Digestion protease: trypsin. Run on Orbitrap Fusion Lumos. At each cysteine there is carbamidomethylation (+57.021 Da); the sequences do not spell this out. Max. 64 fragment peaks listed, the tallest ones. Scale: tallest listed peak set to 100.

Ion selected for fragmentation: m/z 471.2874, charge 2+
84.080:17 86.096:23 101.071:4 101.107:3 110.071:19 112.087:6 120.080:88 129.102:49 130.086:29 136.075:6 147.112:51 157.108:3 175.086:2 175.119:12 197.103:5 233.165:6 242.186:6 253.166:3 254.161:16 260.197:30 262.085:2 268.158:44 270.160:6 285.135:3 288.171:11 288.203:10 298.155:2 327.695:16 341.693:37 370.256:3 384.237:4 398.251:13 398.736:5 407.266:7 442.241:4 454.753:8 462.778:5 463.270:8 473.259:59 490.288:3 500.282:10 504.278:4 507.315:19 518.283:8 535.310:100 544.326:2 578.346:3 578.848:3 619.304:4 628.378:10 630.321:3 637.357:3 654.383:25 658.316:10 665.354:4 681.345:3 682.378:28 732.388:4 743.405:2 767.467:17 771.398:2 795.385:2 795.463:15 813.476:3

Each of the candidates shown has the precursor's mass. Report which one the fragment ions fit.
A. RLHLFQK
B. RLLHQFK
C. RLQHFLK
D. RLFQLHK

It's C: RLQHFLK.

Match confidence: secure
Assignments:
147.112	y1
260.197	y2
407.266	y3
544.326	y4
398.251	b3
535.310	b4
268.158	b4^2
682.378	b5
341.693	b5^2
795.463	b6
129.102	y1-H2O
130.086	y1-NH3
242.186	y2-H2O
253.166	b2-NH3
518.283	b4-NH3
665.354	b5-NH3
370.256	a3
507.315	a4
654.383	a5
767.467	a6
462.778	parent-NH3^2
285.135	internal-HF
84.080	immonium K-NH3
86.096	immonium L/I
101.071	immonium Q
101.107	immonium K
110.071	immonium H
112.087	immonium R-NH3
120.080	immonium F